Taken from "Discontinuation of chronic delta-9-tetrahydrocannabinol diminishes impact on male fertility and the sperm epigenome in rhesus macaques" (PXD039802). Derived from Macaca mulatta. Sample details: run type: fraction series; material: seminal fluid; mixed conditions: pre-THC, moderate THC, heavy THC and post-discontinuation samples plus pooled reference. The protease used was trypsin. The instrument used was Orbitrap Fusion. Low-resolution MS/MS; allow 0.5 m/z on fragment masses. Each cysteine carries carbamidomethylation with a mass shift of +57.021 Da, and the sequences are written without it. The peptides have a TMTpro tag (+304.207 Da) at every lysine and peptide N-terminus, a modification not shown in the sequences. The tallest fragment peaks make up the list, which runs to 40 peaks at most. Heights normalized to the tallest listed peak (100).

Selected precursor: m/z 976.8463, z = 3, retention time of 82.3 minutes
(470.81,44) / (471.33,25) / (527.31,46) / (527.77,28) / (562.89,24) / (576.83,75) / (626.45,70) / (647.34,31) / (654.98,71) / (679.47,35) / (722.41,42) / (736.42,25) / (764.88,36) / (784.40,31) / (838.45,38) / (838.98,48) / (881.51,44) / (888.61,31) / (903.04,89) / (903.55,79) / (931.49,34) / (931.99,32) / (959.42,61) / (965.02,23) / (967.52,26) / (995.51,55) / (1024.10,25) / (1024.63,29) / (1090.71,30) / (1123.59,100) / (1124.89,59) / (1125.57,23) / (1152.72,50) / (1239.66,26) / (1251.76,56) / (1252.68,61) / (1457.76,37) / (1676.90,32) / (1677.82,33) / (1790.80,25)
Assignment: NLDHGVLVVGYGFEGANSDNNK via the M+1 peak (80%)
Ion assignments: b6^2 = 470.81, b7^2 = 527.31, b8^2 = 576.83, b9^2 = 626.45, b3 = 647.34, b10^2 = 654.98, y3 = 679.47, b11^2 = 736.42, b12^2 = 764.88, b4 = 784.40, b13^2 = 838.45, y5 = 881.51, y14^2 = 888.61, b14^2 = 903.04, b15^2 = 931.49, y6 = 995.51, b17^2 = 1024.10, y8 = 1123.59, b19^2 = 1124.89, b8 = 1152.72, b9 = 1251.76, y9 = 1252.68, y13 = 1676.90, y13 13C = 1677.82